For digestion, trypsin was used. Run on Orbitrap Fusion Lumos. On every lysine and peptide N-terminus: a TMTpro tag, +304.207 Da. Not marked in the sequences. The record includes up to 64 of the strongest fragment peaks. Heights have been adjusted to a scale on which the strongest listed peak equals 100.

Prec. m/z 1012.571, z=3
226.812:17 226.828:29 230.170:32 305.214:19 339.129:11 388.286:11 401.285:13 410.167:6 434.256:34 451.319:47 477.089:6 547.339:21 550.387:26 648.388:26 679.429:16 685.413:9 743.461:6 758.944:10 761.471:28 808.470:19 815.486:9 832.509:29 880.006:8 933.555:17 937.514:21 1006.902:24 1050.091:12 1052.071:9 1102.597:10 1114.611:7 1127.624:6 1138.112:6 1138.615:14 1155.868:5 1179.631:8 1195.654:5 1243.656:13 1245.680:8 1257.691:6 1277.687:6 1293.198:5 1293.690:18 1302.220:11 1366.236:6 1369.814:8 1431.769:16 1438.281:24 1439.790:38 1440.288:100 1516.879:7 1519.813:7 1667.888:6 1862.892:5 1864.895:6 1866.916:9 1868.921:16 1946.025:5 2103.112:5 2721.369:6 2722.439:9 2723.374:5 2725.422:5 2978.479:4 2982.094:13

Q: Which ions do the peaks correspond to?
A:
- 305.214: whole tag
- 434.256: b1
- 451.319: y1
- 547.339: b2
- 550.387: y2
- 648.388: b3
- 679.429: y3
- 685.413: y6++
- 743.461: b4-H2O
- 758.944: y7++
- 761.471: b4
- 808.470: y4
- 815.486: y8++
- 832.509: b5
- 880.006: y9++
- 933.555: b6
- 937.514: y5
- 1050.091: b13++
- 1052.071: y12++
- 1102.597: y13++
- 1114.611: b14++
- 1138.112: y14++
- 1138.615: y14++ isotope
- 1243.656: b16++
- 1277.687: b9
- 1293.198: b17++
- 1369.814: y6
- 1516.879: y7
- 1519.813: b11

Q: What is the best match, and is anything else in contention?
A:
- ELTLATSQEELFKEEEVK 99%

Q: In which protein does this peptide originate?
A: Putative CarD-like transcriptional regulator (Bd2320, Q6MKR5), residues 140 to 157.

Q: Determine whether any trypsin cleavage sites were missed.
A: Missed sites: 1, after K13.

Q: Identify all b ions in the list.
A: b1, b2, b3, b4, b5, b6, b9, b11, b13, b14, b16 and b17.